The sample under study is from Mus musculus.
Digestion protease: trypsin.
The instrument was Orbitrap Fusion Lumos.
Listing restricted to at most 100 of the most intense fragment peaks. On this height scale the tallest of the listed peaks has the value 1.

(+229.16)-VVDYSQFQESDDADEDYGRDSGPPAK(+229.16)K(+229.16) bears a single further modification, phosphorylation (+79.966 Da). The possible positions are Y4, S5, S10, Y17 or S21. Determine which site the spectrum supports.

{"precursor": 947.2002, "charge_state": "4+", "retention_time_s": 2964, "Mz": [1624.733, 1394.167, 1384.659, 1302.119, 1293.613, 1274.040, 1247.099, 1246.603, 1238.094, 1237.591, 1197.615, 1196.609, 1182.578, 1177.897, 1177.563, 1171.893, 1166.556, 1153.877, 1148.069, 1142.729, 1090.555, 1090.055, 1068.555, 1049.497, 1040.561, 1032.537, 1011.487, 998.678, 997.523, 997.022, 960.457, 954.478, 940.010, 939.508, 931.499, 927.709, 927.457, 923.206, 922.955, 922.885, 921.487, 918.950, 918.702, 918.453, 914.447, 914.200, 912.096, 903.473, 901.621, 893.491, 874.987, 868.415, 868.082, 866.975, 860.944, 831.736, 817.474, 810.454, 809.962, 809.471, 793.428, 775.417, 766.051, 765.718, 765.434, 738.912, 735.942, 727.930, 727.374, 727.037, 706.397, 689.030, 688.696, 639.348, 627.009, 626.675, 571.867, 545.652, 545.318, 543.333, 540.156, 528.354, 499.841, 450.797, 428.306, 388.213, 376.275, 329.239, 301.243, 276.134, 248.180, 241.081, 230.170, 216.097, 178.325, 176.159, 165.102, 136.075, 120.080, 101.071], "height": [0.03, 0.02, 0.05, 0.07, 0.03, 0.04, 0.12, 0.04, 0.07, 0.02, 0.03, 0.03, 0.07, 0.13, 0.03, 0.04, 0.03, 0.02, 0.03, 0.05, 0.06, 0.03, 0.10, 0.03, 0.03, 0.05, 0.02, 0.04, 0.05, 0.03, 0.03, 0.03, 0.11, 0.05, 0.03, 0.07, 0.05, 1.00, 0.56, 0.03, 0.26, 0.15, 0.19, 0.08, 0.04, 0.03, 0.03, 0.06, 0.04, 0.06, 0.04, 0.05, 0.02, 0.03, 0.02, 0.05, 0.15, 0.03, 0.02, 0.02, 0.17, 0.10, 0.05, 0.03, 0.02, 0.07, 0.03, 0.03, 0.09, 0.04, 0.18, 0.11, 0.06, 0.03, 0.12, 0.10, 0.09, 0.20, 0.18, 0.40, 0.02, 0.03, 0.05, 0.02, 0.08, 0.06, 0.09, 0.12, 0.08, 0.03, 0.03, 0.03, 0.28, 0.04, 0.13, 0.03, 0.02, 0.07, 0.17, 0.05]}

The modification is placed on S10, which gives (+229.16)-VVDYSQFQES(+79.97)DDADEDYGRDSGPPAK(+229.16)K(+229.16). Take b(5) at 793.428, b(6) at 921.487 and b(7) at 1068.555: this evidence fits S10 and not S5. With the modification on S10 there is a fit to b(4) at 706.397, b(5) at 793.428 and b(6) at 921.487; with it on Y4 there is not. For y(11)+++ at 545.318, y(13)+++ at 626.675 and y(11)++ at 817.474, S10 gives a match and placement on Y17 gives none.

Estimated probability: 0.99
Peak assignments: Q immonium = 101.071; F immonium = 120.080; Y immonium = 136.075; whole tag = 230.170; a(1) = 301.243; b(1) = 329.239; y(1) = 376.275; b(2) = 428.306; y(5)++ = 499.841; y(6)++ = 528.354; b(3) = 543.333; y(11)+++ = 545.318; y(11)+++ M+1 = 545.652; y(7)++ = 571.867; y(13)+++ = 626.675; y(13)+++ M+1 = 627.009; y(15)+++ = 688.696; y(15)+++ M+1 = 689.030; b(4) = 706.397; y(16)+++ = 727.037; y(16)+++ M+1 = 727.374; y(10)++ = 735.942; a(5) = 765.434; b(5)-H2O = 775.417; b(5) = 793.428; y(11)++ = 817.474; y(12)++ = 874.987; a(6) = 893.491; y(4) = 901.621; b(6)-H2O = 903.473; b(6) = 921.487; y(13)++ = 939.508; y(13)++ M+1 = 940.010; y(14)++ = 997.022; y(14)++ M+1 = 997.523; y(5) = 998.678; y(15)++ = 1032.537; a(7) = 1040.561; b(7) = 1068.555; y(16)++ = 1090.055; y(16)++ M+1 = 1090.555; y(7) = 1142.729; b(8) = 1196.609; b(8) M+1 = 1197.615; y(19)-H3PO4++ = 1246.603; b(12)-H3PO4 = 1624.733